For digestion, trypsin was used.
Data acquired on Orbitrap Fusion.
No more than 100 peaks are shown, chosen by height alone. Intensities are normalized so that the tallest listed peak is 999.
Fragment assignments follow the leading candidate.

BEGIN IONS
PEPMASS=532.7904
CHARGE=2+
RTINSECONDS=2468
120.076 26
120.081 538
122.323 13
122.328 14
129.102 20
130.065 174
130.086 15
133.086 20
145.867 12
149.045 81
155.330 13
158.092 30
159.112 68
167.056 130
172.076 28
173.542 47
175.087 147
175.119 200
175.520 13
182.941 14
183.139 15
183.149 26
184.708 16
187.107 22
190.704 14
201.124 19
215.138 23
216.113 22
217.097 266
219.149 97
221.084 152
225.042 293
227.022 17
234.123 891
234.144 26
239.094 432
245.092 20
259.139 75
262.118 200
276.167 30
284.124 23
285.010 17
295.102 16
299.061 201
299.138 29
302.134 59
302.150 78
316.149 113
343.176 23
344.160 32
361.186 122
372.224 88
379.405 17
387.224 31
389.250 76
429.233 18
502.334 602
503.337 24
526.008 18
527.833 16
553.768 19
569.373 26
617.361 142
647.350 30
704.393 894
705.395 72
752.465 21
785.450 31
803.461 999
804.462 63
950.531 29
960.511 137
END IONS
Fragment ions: 175.12 = y1 | 276.17 = y2 | 389.25 = y3 | 502.33 = y4 | 617.36 = y5 | 704.39 = y6 | 803.46 = y7 | 950.53 = y8 | 262.12 = b2 | 361.19 = b3 | 158.09 = y1-NH3 | 259.14 = y2-NH3 | 372.22 = y3-NH3 | 785.45 = y7-H2O | 245.09 = b2-NH3 | 343.18 = b3-H2O | 344.16 = b3-NH3 | 234.12 = a2 | 159.11 = VS-CO internal | 187.11 = VS internal | 215.14 = LT internal | 284.12 = VSD-H2O internal | 302.13 = VSD internal | 316.15 = SDI internal | 429.23 = SDIL internal | 120.08 = immonium F | 503.34 = y4 iso1 | 705.40 = y6 iso1 | 804.46 = y7 iso1
Assignment: NFVSDILTR (99%)
Modified residues: none
Error: +0.0 ppm
Cleavages seen: 8 of 8
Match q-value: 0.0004
Order not fixed by the main ion series: none